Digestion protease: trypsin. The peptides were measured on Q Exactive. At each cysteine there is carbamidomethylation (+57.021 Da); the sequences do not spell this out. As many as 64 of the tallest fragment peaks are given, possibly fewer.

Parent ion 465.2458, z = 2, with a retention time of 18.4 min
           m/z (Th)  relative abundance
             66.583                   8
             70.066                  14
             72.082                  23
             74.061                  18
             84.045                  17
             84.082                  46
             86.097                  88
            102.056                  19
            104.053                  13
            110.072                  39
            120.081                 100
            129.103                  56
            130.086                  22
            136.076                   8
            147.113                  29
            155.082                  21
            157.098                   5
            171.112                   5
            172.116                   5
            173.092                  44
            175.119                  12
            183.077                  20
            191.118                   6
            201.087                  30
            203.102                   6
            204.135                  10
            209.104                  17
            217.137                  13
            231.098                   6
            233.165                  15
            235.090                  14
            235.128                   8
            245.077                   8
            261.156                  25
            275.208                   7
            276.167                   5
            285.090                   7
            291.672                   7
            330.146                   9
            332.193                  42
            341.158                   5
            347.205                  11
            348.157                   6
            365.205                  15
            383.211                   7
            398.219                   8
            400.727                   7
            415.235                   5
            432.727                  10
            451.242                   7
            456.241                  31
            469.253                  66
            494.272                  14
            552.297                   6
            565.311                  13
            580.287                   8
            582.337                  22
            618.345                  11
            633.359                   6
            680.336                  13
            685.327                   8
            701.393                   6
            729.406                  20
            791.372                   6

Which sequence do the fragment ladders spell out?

The precursor's neutral mass is 928.477 Da, given m/z 465.2458 and charge 2+.

For the y series, read from the C-terminus and start from water plus a proton (19.018):
y1 147.113: +128.095 = K
y2 204.135: +57.022 = G
y3 261.156: +57.021 = G
y4 332.193: +71.037 = A
y5 469.253: +137.060 = H
y6 582.337: +113.084 = L/I
y7 729.406: +147.069 = F
Delta (MH+ - last y): 200.08 = maybe A + E; order not shown

With a proton (1.007) as the starting point, the b ladder from the N-terminus reads:
b2 201.087: +200.080 = maybe A + E; order not shown
b3 348.157: +147.070 = F

So far the sequence reads <gap 200.080>FLHAGGK, with masses in place of the unread parts. L is written for L/I.

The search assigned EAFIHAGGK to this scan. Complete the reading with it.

200.080: EA, 200.080 by calculation
Whole peptide: calculated 928.477 Da, measured 928.477.

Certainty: very strong
Explained peaks: 84.045 E-H2O immonium, 84.082 K-NH3 immonium, 86.097 L/I immonium, 102.056 a1, 110.072 H immonium, 120.081 F immonium, 129.103 y1-H2O, 130.086 y1-NH3, 147.113 y1, 173.092 a2, 183.077 b2-H2O, 201.087 b2, 204.135 y2, 209.104 internal HA, 235.128 y5(2+), 261.156 y3, 291.672 y6(2+), 330.146 b3-H2O, 332.193 y4, 348.157 b3, 365.205 y7(2+), 398.219 internal FIH, 400.727 y8(2+), 456.241 precursor-H2O(2+), 469.253 y5, 565.311 y6-NH3, 580.287 b5-H2O, 582.337 y6, 729.406 y7